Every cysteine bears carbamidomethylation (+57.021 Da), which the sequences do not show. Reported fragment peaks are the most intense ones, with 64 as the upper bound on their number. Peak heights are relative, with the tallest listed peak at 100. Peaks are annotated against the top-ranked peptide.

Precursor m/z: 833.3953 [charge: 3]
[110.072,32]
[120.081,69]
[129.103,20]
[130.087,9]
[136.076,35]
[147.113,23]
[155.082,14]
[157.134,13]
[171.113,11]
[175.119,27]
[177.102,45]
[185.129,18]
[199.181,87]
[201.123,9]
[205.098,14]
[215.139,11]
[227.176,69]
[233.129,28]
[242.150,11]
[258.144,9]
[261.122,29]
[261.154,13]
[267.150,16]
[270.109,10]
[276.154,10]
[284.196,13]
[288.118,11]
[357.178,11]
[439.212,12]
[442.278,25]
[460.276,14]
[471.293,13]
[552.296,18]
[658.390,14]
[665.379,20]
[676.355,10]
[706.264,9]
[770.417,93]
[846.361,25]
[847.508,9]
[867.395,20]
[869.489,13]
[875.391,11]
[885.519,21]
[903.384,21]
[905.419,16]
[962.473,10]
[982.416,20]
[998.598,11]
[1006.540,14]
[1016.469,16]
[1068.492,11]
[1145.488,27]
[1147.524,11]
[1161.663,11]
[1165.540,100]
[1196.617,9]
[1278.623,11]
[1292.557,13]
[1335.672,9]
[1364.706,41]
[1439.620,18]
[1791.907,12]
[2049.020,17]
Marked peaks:
m/z 110.072: H immonium
m/z 120.081: F immonium
m/z 129.103: y_1-18
m/z 130.087: y_1-17
m/z 136.076: Y immonium
m/z 147.113: y_1
m/z 177.102: a_2
m/z 205.098: b_2
m/z 258.144: y_2-18
m/z 270.109: internal-TDA-18
m/z 276.154: y_2
m/z 288.118: internal-TDA
m/z 439.212: internal-PGFH
m/z 460.276: y_4
m/z 552.296: internal-PGFHL
m/z 665.379: internal-PGFHLI
m/z 676.355: y_6
m/z 706.264: internal-PYNDTD
m/z 905.419: y_8
m/z 1068.492: y_9
m/z 1147.524: y_20^2
m/z 1165.540: y_10
m/z 1278.623: y_11
Proposed peptides:
#1 GFGPYM[+15.9949]PGFHLIPYNDTDALEK (0.90)
Theoretical neutral mass: 2497.1624 Da
Explained intensity: 37%
Bonds covered: 9 of 21
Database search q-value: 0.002
Measured neutral mass: 2497.164 Da

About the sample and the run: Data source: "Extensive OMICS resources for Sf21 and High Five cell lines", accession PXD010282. Organisms in this study: Spodoptera frugiperda and Trichoplusia ni. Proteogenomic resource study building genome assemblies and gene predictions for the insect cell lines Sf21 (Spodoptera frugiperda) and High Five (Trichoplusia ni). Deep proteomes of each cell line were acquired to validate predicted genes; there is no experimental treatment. The proteins had been digested by trypsin. Peaks come from MaxQuant's processed lists, in which most multiply charged fragments are given as 1+.